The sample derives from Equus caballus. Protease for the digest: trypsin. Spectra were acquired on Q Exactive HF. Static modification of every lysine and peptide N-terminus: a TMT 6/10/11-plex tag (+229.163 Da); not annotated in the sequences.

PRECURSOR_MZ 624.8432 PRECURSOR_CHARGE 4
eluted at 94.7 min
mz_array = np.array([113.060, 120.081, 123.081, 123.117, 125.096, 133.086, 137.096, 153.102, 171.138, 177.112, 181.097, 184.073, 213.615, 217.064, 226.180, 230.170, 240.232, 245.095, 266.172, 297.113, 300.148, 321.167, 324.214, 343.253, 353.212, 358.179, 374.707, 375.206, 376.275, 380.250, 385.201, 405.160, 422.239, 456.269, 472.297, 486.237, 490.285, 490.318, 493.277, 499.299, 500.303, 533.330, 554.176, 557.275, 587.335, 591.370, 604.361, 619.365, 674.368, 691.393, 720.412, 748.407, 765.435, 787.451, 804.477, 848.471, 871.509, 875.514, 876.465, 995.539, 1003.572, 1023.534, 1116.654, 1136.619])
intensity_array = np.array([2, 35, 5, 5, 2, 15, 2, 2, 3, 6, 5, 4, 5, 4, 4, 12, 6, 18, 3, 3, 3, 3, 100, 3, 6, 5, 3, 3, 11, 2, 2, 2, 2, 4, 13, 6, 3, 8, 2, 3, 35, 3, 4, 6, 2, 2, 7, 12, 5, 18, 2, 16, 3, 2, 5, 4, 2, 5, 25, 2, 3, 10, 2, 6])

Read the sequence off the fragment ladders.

The precursor, m/z 624.8432 with charge state 4+, has neutral mass 2495.344 Da.

y series, C-terminal residue first, counted from water plus a proton (19.018):
y1 376.275: +357.257 = K(+229.16)
y2 490.318: +114.043 = N
y3 604.361: +114.043 = N
y4 691.393: +87.032 = S
y5 804.477: +113.084 = L/I
y6 875.514: +71.037 = A
y7 1003.572: +128.058 = Q
y8 1116.654: +113.082 = L/I
Spacing between the final y ion and MH+: 1379.70 = a gap (residues unknown)

b ladder from the N-terminus, baseline proton = 1.007:
b1 343.253: +342.246 = L/I with the terminal +229.16
b2 472.297: +129.044 = E
b3 619.365: +147.068 = F
b4 748.407: +129.042 = E
b5 876.465: +128.058 = Q
b6 1023.534: +147.069 = F
b7 1136.619: +113.085 = L/I

b 1136.619 plus y 1116.654 differs from the neutral mass plus two protons by 244.09 = maybe D + E, or M(+15.99) + P; order not shown

Result: LEFEQFL[244.09]LQALSNNK, incomplete where a mass is shown. Each L may be isoleucine.

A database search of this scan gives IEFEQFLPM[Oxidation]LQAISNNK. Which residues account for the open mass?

The gap of 244.09 is PM[Oxidation], calculated 244.088.
Total: 2495.350 Da calculated, 2495.344 Da from the precursor.

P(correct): 0.99
Assigned peaks: 120.081 -> Imm-F, 876.465 -> b5, 691.393 -> y4, 748.407 -> b4, 472.297 -> b2, 619.365 -> b3, 230.170 -> intact tag, 376.275 -> y1, 1023.534 -> b6, 490.318 -> y2, 604.361 -> y3, 557.275 -> int PM[Oxidation]LQA, 1136.619 -> b7, 486.237 -> int PM[Oxidation]LQ, 804.477 -> y5, 358.179 -> int LPM[Oxidation], 875.514 -> y6, 674.368 -> y4-NH3, 848.471 -> a5, 343.253 -> b1, 1003.572 -> y7, 995.539 -> a6, 1116.654 -> y8, 720.412 -> a4, 591.370 -> a3, 787.451 -> y5-NH3, 587.335 -> y3-NH3